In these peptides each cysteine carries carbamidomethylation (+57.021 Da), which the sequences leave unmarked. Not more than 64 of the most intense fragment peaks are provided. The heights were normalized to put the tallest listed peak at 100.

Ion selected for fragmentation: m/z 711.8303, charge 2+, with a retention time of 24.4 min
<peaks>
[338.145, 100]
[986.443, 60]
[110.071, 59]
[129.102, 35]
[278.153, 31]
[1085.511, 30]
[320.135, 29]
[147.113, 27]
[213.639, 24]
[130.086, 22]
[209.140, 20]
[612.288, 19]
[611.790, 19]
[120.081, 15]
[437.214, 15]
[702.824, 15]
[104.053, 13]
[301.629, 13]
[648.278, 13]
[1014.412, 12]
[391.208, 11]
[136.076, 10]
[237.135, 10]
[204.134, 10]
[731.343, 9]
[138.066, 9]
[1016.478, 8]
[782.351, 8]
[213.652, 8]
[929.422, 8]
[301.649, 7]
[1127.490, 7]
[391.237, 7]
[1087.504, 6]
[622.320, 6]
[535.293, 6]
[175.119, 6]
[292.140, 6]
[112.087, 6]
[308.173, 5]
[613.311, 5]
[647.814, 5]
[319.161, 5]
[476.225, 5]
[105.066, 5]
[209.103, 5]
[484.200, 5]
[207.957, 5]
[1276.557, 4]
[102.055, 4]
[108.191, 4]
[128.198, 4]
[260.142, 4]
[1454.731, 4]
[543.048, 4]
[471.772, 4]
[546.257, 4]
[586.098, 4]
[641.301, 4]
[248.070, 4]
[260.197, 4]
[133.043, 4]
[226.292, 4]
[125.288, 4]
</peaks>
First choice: EAHVGFCSGSIMK - very high
Mods: only the fixed ones
Intensity explained: 74%
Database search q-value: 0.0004
Neutral mass: 1421.646 Da
Order not shown by the fragments: E1-A2, G9-S10
Fragment matches:
102.055 a1
104.053 imm M
110.071 imm H
120.081 imm F
129.102 y1-18
130.086 y1-17
133.043 imm C(cam)
147.113 y1
209.103 AH internal
209.140 HV-28 internal
237.135 HV internal
248.070 CS internal
260.142 y2-18
278.153 y2
308.173 AHV internal
320.135 b3-18
338.145 b3
391.237 y3
437.214 b4
476.225 b5-18
535.293 y5
611.790 y11^2
612.288 y11^2 13C
613.311 a6
622.320 y6
641.301 b6
702.824 prec-18^2
782.351 y7
929.422 y8
986.443 y9
1014.412 b10-18
1085.511 y10
1127.490 b11-18

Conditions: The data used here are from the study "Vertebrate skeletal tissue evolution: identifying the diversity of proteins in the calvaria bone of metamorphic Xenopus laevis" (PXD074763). The material is from Xenopus laevis. Sample conditions: material: calvaria bone (frontoparietal); time: stage NF60 (metamorphic tadpole). The enzyme used for digestion was trypsin. Spectra were recorded on Q Exactive HF-X using HCD fragmentation.